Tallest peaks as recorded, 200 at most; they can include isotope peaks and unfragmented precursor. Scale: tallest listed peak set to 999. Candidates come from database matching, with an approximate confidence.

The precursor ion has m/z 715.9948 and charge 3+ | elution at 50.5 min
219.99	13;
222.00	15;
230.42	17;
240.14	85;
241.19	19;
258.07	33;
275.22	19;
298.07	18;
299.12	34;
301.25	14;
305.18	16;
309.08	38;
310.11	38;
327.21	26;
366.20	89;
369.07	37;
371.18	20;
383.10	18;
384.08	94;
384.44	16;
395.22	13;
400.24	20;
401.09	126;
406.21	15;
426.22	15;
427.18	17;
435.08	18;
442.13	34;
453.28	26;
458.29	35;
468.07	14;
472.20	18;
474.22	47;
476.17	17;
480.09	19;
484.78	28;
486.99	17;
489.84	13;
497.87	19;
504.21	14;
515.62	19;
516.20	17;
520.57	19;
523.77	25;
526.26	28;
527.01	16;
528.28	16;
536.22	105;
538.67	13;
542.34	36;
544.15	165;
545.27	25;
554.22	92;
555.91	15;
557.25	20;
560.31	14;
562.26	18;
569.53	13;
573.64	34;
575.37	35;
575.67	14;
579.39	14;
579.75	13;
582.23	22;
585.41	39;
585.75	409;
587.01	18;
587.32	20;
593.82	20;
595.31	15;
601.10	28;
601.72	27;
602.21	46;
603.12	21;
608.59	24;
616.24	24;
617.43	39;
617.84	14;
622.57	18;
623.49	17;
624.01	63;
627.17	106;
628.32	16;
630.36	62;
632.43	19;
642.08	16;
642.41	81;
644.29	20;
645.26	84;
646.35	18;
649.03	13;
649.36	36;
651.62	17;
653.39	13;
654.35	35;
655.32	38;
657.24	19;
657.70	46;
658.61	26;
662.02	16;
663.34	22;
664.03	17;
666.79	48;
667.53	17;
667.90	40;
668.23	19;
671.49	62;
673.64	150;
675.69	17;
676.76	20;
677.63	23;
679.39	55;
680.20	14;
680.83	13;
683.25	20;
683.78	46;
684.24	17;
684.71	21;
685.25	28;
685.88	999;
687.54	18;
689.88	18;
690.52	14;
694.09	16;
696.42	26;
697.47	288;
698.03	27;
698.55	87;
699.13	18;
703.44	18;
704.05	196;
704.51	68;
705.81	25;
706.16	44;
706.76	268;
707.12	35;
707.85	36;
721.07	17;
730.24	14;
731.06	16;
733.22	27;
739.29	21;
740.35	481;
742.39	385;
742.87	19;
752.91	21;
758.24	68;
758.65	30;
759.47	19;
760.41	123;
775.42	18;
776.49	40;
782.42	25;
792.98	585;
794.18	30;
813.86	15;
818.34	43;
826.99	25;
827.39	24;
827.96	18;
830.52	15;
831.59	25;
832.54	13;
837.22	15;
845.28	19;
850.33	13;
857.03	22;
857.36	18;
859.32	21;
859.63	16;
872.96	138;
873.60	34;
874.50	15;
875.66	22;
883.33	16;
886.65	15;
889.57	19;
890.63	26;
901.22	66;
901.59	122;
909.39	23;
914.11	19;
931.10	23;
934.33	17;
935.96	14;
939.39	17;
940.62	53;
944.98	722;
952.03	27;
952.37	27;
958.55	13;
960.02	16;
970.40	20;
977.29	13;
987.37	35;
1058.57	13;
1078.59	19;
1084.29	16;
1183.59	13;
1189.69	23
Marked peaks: 474.22 -> y4, 575.37 -> y5, 585.75 -> y10++, 642.41 -> y11++, 685.88 -> y12++, 742.39 -> y13++, 792.98 -> y14++, 872.96 -> y15++, 901.59 -> y16++, 944.98 -> y17++, 258.07 -> b2, 663.34 -> b6, 240.14 -> b2-H2O, 384.08 -> b4-H2O, 544.15 -> b5-H2O, 645.26 -> b6-H2O, 545.27 -> b5-H2O iso1, 646.35 -> b6-H2O iso1
Call: EQSGC[Carbamidomethyl]TISISDHQQTGIER
Chance of being right: 0.99
Modified residues: carbamidomethylation on C5
Elemental formula: C85H140N28O35S
Precursor error: -6.1 ppm
Intensity explained: 40%
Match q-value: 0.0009
Protein match: K Homology domain-containing protein (AB1Y20_014588, A0AB34IB10)
Species: Prymnesium parvum
Stretches of unproven order: E1-Q2, S10-Q14, G16-R19

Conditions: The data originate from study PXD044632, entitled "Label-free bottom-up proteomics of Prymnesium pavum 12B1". Sample source (organism): Prymnesium parvum. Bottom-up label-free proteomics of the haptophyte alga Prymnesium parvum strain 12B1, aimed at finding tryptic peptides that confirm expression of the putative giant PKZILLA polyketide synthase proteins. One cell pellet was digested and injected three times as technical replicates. Recorded for this sample: strain: 12B1; material: lyophilized cell pellet; extract: tryptic peptides (urea/SDS lysate). Digested with trypsin. Fragmentation by CID; spectra measured on Orbitrap Fusion. Expect fragment mass errors of up to 0.5 m/z.